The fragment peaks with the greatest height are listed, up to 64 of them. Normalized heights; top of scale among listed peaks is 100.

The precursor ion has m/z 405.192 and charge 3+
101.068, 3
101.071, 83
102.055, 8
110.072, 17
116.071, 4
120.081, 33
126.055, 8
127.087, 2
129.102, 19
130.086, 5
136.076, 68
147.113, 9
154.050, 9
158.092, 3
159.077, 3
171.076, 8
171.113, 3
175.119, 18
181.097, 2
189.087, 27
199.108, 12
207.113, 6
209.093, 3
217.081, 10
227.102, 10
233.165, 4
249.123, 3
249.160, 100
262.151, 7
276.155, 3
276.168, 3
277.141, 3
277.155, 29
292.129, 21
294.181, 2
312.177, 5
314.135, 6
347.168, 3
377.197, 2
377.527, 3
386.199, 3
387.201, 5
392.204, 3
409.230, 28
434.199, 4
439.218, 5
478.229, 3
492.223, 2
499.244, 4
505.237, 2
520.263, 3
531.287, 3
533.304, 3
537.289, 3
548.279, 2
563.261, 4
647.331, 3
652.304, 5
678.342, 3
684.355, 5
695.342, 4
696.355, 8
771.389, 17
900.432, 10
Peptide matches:
1. SEPESFQPHR	confident
Modifications: none; Cleavages seen: 8 of 9; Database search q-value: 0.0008; Cleavage: one end was not made by the enzyme; Stretches of unproven order: S1-E2
Matched peaks: 101.071 (imm(Q)), 120.081 (imm(F)), 409.230 (y3), 189.087 (a2), 175.119 (y1), 771.389 (y6), 110.072 (imm(H)), 217.081 (b2), 900.432 (y7), 102.055 (imm(E)), 314.135 (b3), 684.355 (y5), 312.177 (y2), 499.244 (y8++), 392.204 (y3-NH3), 158.092 (y1-NH3), 520.263 (y4-NH3), 537.289 (y4), 386.199 (y6++), 377.197 (y6-H2O++)

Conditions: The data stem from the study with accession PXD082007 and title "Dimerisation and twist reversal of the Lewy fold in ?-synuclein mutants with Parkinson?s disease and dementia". Derived from Homo sapiens. Recorded for this sample: material: brain; extract: sarkosyl-insoluble fraction; clinical group: Parkinson's disease; method: label-free LC-MS/MS, Q Exactive Plus. Cleavage enzyme: trypsin. The technique used to fragment the peptides was HCD.